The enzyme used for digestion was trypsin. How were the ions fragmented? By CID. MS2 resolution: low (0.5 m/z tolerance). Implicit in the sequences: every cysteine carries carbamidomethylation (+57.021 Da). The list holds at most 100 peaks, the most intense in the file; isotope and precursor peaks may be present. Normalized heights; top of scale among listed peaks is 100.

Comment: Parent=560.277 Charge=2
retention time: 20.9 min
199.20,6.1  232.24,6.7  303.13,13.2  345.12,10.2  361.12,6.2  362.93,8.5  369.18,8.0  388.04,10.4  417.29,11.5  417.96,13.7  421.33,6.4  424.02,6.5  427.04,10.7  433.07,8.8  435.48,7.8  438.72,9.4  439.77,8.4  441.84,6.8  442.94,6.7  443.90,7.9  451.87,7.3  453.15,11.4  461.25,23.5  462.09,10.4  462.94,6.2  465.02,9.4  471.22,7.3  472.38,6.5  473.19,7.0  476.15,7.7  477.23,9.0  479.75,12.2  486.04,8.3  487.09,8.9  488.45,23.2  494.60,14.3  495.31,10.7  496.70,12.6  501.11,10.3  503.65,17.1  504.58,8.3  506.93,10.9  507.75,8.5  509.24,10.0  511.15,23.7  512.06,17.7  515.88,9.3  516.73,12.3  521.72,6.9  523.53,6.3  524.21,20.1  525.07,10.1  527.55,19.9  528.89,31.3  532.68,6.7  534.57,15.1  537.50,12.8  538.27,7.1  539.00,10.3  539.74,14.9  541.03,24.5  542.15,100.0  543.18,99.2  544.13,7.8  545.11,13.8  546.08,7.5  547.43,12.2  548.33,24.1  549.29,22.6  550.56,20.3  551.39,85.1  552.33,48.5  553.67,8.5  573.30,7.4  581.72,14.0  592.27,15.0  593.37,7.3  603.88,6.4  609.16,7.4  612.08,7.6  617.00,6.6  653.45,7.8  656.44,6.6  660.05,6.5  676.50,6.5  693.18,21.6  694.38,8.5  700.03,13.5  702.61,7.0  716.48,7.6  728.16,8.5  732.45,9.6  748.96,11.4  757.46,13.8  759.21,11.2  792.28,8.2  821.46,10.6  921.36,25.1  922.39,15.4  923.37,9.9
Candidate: VVEVNM[+15.9949]EAGR [very strong, 99%]
Monoisotopic mass: 1118.5390 Da | Explained intensity: 17% | Measured neutral mass: 1118.539 Da | Order not shown by the fragments: N5-E7, G9-R10
Peaks accounted for:
232.24 → y2
303.13 → y3
693.18 → y6
792.28 → y7
921.36 → y8
461.25 → y8++
199.20 → b2
427.04 → b4
524.21 → b5-NH3
551.39 → precursor-H2O++
694.38 → y6 isotope
922.39 → y8 isotope